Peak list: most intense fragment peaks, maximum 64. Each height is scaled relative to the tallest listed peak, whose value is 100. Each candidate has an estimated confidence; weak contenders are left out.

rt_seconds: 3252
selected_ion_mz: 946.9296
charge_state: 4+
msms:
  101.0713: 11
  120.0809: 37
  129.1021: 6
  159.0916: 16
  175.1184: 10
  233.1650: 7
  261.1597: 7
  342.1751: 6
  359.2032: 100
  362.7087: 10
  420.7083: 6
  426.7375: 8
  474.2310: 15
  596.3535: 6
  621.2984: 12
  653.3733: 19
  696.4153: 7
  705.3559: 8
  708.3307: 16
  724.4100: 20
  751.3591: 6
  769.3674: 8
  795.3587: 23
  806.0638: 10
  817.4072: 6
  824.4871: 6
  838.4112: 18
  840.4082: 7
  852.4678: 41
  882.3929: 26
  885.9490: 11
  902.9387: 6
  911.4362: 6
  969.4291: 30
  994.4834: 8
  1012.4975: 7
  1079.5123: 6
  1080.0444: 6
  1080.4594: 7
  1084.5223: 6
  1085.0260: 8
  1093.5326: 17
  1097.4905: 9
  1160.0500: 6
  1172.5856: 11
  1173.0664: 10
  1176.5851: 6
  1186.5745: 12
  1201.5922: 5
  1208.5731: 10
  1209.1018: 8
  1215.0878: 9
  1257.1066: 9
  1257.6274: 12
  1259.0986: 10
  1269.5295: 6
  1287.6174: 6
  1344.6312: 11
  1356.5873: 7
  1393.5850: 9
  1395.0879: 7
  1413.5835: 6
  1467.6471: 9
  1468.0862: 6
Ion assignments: 175.1184 y1, 359.2032 y3, 474.2310 y4, 621.2984 y5, 708.3307 y6, 795.3587 y7, 882.3929 y8, 969.4291 y9, 1097.4905 y10, 1269.5295 y12, 1413.5835 y14, 1393.5850 y28^2, 596.3535 b6, 653.3733 b7, 724.4100 b8, 362.7087 b8^2, 852.4678 b9, 426.7375 b9^2, 1257.6274 b14, 885.9490 b18^2, 1093.5326 b23^2, 1186.5745 b24^2, 1215.0878 b25^2, 1344.6312 b28^2, 342.1751 y3-NH3, 1080.4594 y10-NH3, 1012.4975 b21-H2O^2, 1084.5223 b23-H2O^2, 1085.0260 b23-NH3^2, 696.4153 a8, 101.0713 immonium Q, 120.0809 immonium F, 159.0916 immonium W
Sequence: RPASLAGAQFGGSGLEDRPSSGSWGSGDQSSSSFDPSR (highly likely)
Calculated mass: 3783.7109 Da; Precursor error: -5.7 ppm; Matched intensity: 70%; Bonds covered: 20 of 37

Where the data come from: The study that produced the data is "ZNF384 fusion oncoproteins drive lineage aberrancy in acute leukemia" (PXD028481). The biological source of the sample is Homo sapiens. Proteins were proteolysed with trypsin. The peptide ions were fragmented by HCD; the mass spectrometer was Q Exactive.